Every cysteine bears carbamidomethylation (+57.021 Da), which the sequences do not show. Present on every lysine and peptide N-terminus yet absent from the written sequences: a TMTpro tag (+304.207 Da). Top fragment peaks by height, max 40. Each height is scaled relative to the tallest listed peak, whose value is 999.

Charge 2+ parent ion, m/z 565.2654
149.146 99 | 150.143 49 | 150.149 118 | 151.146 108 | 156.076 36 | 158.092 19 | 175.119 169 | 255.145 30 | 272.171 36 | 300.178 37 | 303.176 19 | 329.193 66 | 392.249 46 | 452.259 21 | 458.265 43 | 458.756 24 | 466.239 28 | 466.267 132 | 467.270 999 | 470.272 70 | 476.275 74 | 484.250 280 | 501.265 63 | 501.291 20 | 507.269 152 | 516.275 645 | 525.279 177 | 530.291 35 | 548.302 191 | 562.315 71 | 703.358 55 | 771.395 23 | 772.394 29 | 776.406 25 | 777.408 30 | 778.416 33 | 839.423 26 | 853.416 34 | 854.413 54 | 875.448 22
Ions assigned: 158.092 y1-NH3, 175.119 y1, 255.145 y2-NH3, 272.171 y2, 392.249 b1, 466.239 y4-H2O, 484.250 y4, 516.275 prec-H3PO4^2+, 548.302 b3-H3PO4
Interpretation: SSS(ph)PDPR
Match confidence: 0.90
Could also be: SS(ph)SPDPR [0.10]
Localization is not certain.
Formula: C37[13C]7H74N11[15N]2O19P
Precursor mass error: +2.2 ppm
Share of listed intensity explained: 34%
Precursor neutral mass: 1128.516 Da
Specificity: one end was not made by the enzyme
Order not fixed by the main ion series: S2-S3, P4-D5

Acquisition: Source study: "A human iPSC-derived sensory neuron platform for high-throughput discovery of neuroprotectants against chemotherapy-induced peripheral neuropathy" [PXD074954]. This sample is of Homo sapiens origin. The study builds a human iPSC-derived sensory neuron model of paclitaxel-induced axon degeneration and screens kinase inhibitors for neuroprotection, identifying STE20 kinases (MAP4K4, MINK1, TNIK) as targets. This dataset holds the 24 high-pH reversed-phase fractions of one TMTpro 18plex phosphoproteome multiplex, in which the compared conditions are mixed within each run. The sample: run type: fraction series; extract: Fe-NTA phosphopeptide enrichment; fraction: 17. The protease used was trypsin. Precursors were fragmented using HCD; instrument: Orbitrap Ascend.